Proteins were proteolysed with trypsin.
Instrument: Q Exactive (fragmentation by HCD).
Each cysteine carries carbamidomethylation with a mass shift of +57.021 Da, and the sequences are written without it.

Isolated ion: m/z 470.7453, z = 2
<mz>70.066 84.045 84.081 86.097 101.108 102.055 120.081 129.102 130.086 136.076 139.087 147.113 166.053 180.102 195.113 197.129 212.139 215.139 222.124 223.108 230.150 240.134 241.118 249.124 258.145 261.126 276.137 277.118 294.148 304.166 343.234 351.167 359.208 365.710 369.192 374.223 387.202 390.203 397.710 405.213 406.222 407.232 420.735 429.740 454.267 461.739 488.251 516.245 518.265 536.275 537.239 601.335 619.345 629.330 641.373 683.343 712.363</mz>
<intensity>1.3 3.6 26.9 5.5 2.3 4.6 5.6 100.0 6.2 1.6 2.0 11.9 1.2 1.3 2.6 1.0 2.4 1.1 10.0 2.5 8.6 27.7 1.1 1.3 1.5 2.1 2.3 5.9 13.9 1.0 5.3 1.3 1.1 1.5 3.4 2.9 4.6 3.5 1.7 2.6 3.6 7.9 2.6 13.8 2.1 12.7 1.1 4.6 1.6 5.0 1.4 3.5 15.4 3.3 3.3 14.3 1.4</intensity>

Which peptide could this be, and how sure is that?
EKFEIM[Oxidation]K
Confidence: very high, 99%
Alternatives: none in contention

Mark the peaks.
84.045 (immonium E-H2O) | 84.081 (immonium K-NH3) | 86.097 (immonium L/I) | 101.108 (immonium K) | 102.055 (a1) | 120.081 (immonium F) | 129.102 (y1-H2O) | 130.086 (y1-NH3) | 147.113 (y1) | 230.150 (a2) | 240.134 (b2-H2O) | 241.118 (b2-NH3) | 258.145 (b2) | 261.126 (int. IM[Oxidation]) | 276.137 (y2-H2O) | 277.118 (y2-NH3) | 294.148 (y2) | 343.234 (y3-CH4SO) | 374.223 (y6-CH4SO²⁺) | 387.202 (b3-H2O) | 390.203 (y3-NH3) | 397.710 (y6-NH3²⁺) | 405.213 (b3) | 406.222 (y6²⁺) | 407.232 (y3) | 461.739 (prec-H2O²⁺) | 516.245 (b4-H2O) | 518.265 (y4-H2O) | 536.275 (y4) | 537.239 (int. FEIM[Oxidation]) | 619.345 (y5-CH4SO) | 629.330 (b5-H2O) | 683.343 (y5)

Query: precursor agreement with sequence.
From the calculated m/z, 470.7441, an error of +2.6 ppm follows.